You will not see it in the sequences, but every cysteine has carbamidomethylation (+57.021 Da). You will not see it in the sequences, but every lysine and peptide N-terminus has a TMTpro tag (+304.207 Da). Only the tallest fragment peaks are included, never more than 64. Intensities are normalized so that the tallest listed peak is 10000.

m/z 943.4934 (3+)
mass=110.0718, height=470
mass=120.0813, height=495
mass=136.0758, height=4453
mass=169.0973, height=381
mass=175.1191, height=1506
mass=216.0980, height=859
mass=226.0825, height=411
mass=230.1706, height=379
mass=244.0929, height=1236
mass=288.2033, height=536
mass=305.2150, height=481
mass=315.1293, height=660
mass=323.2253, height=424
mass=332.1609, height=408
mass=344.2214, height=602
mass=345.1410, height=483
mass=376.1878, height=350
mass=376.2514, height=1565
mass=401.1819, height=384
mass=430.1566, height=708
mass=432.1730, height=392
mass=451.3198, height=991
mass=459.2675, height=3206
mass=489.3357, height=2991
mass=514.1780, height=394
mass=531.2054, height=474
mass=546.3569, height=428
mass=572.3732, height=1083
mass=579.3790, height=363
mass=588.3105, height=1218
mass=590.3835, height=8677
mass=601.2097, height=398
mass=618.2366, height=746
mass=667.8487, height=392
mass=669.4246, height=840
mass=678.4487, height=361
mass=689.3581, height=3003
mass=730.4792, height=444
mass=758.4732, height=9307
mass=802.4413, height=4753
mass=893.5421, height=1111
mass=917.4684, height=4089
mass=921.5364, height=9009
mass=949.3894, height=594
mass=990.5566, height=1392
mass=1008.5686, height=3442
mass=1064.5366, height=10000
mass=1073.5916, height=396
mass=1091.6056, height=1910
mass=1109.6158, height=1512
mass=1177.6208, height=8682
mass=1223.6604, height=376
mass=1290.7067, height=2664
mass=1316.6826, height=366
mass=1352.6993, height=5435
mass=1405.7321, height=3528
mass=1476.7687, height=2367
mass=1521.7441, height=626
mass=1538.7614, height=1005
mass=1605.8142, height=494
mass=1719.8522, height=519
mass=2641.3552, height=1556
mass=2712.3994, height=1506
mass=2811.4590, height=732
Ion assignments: 175.1191 -> y1 +R, 288.2033 -> y2 +L, 459.2675 -> y4 +GN, 588.3105 -> y5 +E, 689.3581 -> y6 +T, 802.4413 -> y7 +I, 917.4684 -> y8 +D, 1064.5366 -> y9 +F, 1177.6208 -> y10 +I, 1290.7067 -> y11 +I, 1405.7321 -> y12 +D, 1476.7687 -> y13 +A, 1605.8142 -> y14 +E, 1719.8522 -> y15 +N, 376.2514 -> b1 +A, 489.3357 -> b2 +I, 590.3835 -> b3 +T, 758.4732 -> b5 +PA, 921.5364 -> b6 +Y, 1008.5686 -> b7 +S, 1109.6158 -> b8 +T, 1223.6604 -> b9 +N, 1352.6993 -> b10 +E, 1538.7614 -> b12 +AD, 572.3732 -> b3-H2O, 669.4246 -> b4-H2O, 990.5566 -> b7-H2O, 1091.6056 -> b8-H2O, 1521.7441 -> b12-NH3, 730.4792 -> a5, 893.5421 -> a6, 169.0973 -> internal-PA, 216.0980 -> internal-TN, 226.0825 -> internal-NE-H2O, 244.0929 -> internal-NE, 315.1293 -> internal-NEA, 332.1609 -> internal-PAY, 345.1410 -> internal-TNE, 376.1878 -> internal-IFD, 430.1566 -> internal-NEAD, 432.1730 -> internal-STNE, 120.0813 -> imm. F, 136.0758 -> imm. Y, 305.2150 -> whole tag
Top hit: AITPAYSTNEADIIFDITEGNLR
Confidence: high
PTMs: only the fixed ones | Chemical formula: C119[13C]7H199N29[15N]2O42 | Calculated monoisotopic mass: 2827.4564 Da | Intensity explained: 90% | Backbone bonds with an ion: 20 of 22 | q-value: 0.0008 | From protein: Fibulin-1-like (LOC103058950, A0A9F5IKQ9) | Protein positions: 74-96 | Protein's organism: Python bivittatus

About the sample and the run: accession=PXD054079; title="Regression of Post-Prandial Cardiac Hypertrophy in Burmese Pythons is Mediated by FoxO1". Sample origin: Python bivittatus. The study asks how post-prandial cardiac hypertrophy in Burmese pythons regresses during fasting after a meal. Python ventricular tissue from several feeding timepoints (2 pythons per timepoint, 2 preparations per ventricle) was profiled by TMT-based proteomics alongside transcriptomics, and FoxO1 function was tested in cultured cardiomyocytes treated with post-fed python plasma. The sample: material: heart ventricle tissue; mixed: pooled feeding timepoints (TMT multiplex). The digest was prepared with trypsin. Measurements were performed with Q Exactive HF-X as the instrument. Charge deconvolution was applied to those fragments whose charge was readable.